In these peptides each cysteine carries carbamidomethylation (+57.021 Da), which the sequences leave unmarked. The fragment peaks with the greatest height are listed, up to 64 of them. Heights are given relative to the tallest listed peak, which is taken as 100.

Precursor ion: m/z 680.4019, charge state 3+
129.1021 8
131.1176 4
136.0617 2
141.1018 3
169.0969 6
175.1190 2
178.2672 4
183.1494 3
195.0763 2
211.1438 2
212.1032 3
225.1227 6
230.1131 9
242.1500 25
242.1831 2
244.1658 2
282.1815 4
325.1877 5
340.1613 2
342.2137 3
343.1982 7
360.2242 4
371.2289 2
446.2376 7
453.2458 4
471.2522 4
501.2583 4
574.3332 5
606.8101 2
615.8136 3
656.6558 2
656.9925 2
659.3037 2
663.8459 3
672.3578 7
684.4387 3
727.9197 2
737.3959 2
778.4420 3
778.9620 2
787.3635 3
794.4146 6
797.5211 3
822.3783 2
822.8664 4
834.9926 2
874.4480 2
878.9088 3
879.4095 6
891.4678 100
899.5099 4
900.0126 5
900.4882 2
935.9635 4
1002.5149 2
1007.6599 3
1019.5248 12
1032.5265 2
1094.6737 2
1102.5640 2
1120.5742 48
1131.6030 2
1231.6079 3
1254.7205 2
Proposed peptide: IKELTSICSPIISKPKPK (very likely)
Modifications: only the fixed ones; Monoisotopic mass: 2038.1860 Da; Explained intensity: 11%; Backbone bonds with an ion: 10 of 17; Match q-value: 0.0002; Protein match: Heat shock 70 kDa protein 4 (Hspa4, Q61316); Location: 773-790; Measured neutral mass: 2038.184 Da; Order not fixed by the main ion series: I1-K2, S6-I7, P10-I11, S13-K16, P17-K18
Fragment annotation: 129.1021 is y1-18; 900.0126 is y16(2+) M+1; 899.5099 is y16(2+); 684.4387 is y6; 1007.6599 is y9; 778.4420 is y14(2+); 797.5211 is y7; 1254.7205 is y11; 834.9926 is y15(2+); 242.1831 is b2; 1094.6737 is y10; 244.1658 is y2; 1032.5265 is b9; 371.2289 is b3; 727.9197 is y13(2+)
Apparently also in the isolation window: IQTQPGYANTLR, 2+, precursor 681.37. Ions: 175.1190 is y1; 242.1500 is b2; 343.1982 is b3; 471.2522 is b4; 574.3332 is y5; 737.3959 is y6; 794.4146 is y7; 891.4678 is y8; 1019.5248 is y9; 1120.5742 is y10

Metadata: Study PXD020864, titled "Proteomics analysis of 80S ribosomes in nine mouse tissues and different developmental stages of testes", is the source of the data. The sample derives from Mus musculus. Experimental condition: material: testis; time: adult; extract: 80S ribosome (monosome) proteins. Peptides were generated by digestion with trypsin. Instrument used: Orbitrap Fusion Lumos. Fragmentation used: HCD.